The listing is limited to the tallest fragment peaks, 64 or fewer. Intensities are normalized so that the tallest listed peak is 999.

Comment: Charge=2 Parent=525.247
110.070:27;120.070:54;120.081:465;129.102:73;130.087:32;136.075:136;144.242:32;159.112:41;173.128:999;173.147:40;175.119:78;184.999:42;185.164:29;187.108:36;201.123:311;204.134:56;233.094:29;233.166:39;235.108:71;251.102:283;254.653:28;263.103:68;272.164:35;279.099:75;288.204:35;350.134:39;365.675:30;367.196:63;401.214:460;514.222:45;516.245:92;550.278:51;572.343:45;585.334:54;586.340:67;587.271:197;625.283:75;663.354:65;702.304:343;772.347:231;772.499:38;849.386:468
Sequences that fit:
#1 SLFDADPER, 99%
Elemental formula: C45H68N12O17
Calculated mass: 1048.4825 Da
Share of listed intensity explained: 56%
Bonds covered: 6 of 8
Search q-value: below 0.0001
Order not fixed by the main ion series: S1-L2, P7-E8
Peaks accounted for: y1 at 175.119; y3 at 401.214; y4 at 516.245; y5 at 587.271; y6 at 702.304; b2 at 201.123; a2 at 173.128; internal-FD-CO at 235.108; internal-FD at 263.103; imm F at 120.081

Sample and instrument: Organism of origin: Cricetulus griseus. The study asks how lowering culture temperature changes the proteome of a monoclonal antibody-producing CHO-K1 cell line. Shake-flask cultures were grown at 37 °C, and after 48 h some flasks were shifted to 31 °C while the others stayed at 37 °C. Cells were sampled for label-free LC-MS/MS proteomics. The sample: strain: CHO-K1 (monoclonal antibody producing); material: cells; medium: SFM-II; treatment: 37 °C (no shift). The digest was prepared with trypsin. Acquisition details: instrument Orbitrap Eclipse, fragmentation HCD.